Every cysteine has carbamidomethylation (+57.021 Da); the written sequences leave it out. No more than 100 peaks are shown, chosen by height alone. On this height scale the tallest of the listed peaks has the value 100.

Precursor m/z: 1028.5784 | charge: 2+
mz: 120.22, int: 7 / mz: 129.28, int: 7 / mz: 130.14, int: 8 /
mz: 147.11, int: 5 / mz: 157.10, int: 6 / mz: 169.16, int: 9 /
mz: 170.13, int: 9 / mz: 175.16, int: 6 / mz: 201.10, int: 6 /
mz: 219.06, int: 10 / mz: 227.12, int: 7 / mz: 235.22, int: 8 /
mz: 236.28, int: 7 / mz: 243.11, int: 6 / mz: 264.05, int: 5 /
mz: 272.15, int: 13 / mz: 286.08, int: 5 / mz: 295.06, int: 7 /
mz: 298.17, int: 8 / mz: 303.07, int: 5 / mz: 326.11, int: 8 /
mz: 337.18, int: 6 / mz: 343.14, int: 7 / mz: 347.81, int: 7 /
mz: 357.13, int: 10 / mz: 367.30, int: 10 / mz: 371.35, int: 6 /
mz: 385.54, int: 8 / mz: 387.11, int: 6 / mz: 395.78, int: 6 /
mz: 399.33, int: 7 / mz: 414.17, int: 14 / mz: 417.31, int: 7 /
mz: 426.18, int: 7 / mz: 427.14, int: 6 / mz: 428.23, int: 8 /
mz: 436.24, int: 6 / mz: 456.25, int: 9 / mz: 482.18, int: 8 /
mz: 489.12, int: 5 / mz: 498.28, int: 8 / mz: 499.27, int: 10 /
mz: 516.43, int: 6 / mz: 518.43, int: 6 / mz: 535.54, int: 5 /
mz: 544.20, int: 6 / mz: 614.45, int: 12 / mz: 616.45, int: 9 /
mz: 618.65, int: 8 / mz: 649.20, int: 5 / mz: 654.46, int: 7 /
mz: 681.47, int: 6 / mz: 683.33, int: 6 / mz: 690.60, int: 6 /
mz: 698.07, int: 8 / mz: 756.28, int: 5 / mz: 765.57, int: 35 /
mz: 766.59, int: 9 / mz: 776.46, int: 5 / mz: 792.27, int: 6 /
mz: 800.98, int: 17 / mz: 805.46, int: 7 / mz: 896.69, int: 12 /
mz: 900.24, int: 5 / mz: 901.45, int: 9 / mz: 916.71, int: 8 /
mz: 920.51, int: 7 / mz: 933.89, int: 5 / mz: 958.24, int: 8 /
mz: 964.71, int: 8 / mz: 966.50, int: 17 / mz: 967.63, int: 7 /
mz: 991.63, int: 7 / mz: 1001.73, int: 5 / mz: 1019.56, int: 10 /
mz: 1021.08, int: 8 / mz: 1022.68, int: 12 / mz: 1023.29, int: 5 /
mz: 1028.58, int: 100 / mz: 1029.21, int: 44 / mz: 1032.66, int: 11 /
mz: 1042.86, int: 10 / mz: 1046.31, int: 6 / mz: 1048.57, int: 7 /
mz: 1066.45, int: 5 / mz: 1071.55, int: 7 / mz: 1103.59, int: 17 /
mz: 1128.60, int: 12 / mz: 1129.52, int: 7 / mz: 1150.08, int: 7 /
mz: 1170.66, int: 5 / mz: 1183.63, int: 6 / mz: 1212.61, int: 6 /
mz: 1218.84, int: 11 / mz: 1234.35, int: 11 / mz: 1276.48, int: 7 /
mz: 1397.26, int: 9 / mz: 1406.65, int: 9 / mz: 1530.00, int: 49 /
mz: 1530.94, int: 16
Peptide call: AEAIAAPTLDAVKDIVGFVR - 0.99
PTMs: none
Formula: C93H154N24O28
Monoisotopic mass: 2055.1364 Da
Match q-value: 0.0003
Species: Methylorubrum extorquens
Order not shown by the fragments: A1-E2, I4-A5, P7-L9, V12-K13, I15-V19
Labelled peaks:
175.16 y1
690.60 y6
805.46 y7
1032.66 y9
1103.59 y10
1218.84 y11
1530.00 y14
765.57 y14 2+
800.98 y15 2+
201.10 b2
272.15 b3
456.25 b5
157.10 y1-H2O
367.30 b4-H2O
428.23 a5
499.27 a6
1019.56 p-H2O 2+
120.22 immonium F
1530.94 y14 isotope

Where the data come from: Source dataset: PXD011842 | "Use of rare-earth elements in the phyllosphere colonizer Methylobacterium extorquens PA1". The biological material was derived from Methylorubrum extorquens PA1. Experimental condition: strain: PA1; material: bacterial cells. Proteolysis was carried out with trypsin. Instrument = Orbitrap Fusion; fragmentation = HCD. Fragment masses are of low resolution, good to about 0.5 m/z.